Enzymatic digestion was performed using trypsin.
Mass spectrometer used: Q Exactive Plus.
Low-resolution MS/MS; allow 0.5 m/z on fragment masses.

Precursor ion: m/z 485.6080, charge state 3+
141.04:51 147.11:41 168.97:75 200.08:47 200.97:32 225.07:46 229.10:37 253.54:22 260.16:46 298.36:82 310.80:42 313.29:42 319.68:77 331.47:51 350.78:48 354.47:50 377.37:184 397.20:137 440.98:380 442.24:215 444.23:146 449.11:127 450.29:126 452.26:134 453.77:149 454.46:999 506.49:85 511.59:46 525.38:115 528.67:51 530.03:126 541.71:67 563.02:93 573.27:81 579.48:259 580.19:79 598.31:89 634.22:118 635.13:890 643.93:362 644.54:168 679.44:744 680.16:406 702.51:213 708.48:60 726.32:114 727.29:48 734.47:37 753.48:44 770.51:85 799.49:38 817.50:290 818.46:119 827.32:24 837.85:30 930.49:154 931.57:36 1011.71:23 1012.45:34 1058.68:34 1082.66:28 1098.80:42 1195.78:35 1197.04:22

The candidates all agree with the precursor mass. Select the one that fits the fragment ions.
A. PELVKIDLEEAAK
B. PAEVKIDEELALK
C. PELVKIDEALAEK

B fits best. Series b and y, matched ions: 4 for A, 25 for B and 3 for C.

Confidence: very strong, 99%
Ion assignments: [(141.04, "a2+"), (147.11, "y1+"), (260.16, "y2+"), (310.80, "b6-H2O++"), (313.29, "y3-H2O+"), (319.68, "b6++"), (377.37, "b7++"), (397.20, "b4+"), (444.23, "y4+"), (506.49, "b9++"), (525.38, "b5+"), (530.03, "y9++"), (563.02, "b10++"), (573.27, "y5+"), (579.48, "y10++"), (598.31, "b11++"), (635.13, "y11-H2O++"), (643.93, "y11++"), (679.44, "y12++"), (702.51, "y6+"), (753.48, "b7+"), (799.49, "y7-H2O+"), (817.50, "y7+"), (818.46, "y7+ M+1"), (930.49, "y8+"), (931.57, "y8+ M+1"), (1058.68, "y9+"), (1195.78, "b11+")]